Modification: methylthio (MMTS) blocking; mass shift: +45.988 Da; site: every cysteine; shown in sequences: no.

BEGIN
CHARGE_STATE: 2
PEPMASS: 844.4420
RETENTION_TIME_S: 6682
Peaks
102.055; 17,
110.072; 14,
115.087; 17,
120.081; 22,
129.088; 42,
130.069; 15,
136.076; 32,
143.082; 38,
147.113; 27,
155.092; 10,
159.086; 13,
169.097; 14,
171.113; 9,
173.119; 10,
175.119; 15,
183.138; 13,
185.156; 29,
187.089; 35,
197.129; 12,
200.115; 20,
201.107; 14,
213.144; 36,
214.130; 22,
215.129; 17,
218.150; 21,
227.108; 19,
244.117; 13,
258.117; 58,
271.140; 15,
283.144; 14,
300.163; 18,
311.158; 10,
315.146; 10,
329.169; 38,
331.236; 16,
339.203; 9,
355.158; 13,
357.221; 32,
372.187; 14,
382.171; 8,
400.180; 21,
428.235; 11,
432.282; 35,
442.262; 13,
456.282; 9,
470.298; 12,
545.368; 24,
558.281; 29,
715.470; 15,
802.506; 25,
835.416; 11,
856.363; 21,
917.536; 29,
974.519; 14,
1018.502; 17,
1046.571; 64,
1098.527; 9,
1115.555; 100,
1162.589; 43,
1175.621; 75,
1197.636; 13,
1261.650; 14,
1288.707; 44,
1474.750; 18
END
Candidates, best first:
  AAAGELEEDSGLLTLAK, 0.99
PTMs: none
Molecular formula: C72H122N18O28
Precursor mass error: +1.1 ppm
Explained intensity: 36%
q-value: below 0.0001
Order not shown by the fragments: G11-L12
Marked peaks: 102.055: E immonium, 115.087: a2, 143.082: b2, 147.113: y1, 218.150: y2, 271.140: b4, 331.236: y3, 372.187: a5, 382.171: b5-H2O, 400.180: b5, 432.282: y4, 545.368: y5, 715.470: y7, 802.506: y8, 917.536: y9, 1046.571: y10, 1175.621: y11, 1288.707: y12, 1474.750: y14

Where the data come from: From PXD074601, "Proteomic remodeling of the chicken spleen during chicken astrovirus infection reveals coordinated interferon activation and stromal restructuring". The sample analysed here came from Gallus gallus. Experimental condition: strain: specific-pathogen-free White Leghorn; material: spleen; time: 4 days post-infection. Proteins were subjected to digestion with trypsin. Tandem mass spectra were obtained on Q Exactive.